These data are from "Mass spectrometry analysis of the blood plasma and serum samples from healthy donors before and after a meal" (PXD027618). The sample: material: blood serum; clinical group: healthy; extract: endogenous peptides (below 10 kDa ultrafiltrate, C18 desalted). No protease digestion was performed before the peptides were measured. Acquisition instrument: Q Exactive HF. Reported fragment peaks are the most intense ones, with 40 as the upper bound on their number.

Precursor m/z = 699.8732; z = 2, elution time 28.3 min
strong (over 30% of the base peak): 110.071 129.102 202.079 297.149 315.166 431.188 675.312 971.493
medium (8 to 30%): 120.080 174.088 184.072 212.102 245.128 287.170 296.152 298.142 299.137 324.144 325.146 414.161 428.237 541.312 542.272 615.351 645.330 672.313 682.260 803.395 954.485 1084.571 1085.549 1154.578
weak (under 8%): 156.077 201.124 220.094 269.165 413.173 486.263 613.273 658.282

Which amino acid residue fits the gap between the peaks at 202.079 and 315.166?
The separation is 113.087, consistent with leucine or isoleucine (L/I) at residue mass 113.084.

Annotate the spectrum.
220.09 is y2+; 431.19 is y4+; 675.31 is y6+; 803.40 is y7+; 971.49 is y9+; 1084.57 is y10+; 202.08 is b2+; 315.17 is b3+; 413.17 is y4-H2O+; 414.16 is y4-NH3+; 658.28 is y6-NH3+; 954.49 is y9-NH3+; 184.07 is b2-H2O+; 298.14 is b3-NH3+; 174.09 is a2+; 287.17 is a3+; 201.12 is int. SI; 212.10 is int. PN; 245.13 is int. PF; 299.14 is int. PNS; 541.31 is int. PAKPF; 120.08 is immonium F

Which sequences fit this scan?
NSILPAKPFPNSN, 99%

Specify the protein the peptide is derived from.
Lymphocyte cytosolic protein 2 (LCP2, Q13094), residues 158 to 170.

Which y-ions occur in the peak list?
y2, y4, y6, y7, y9 and y10.

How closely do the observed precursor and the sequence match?
The theoretical m/z is 699.8724, which gives an error of +1.1 ppm.

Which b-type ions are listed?
b2 and b3.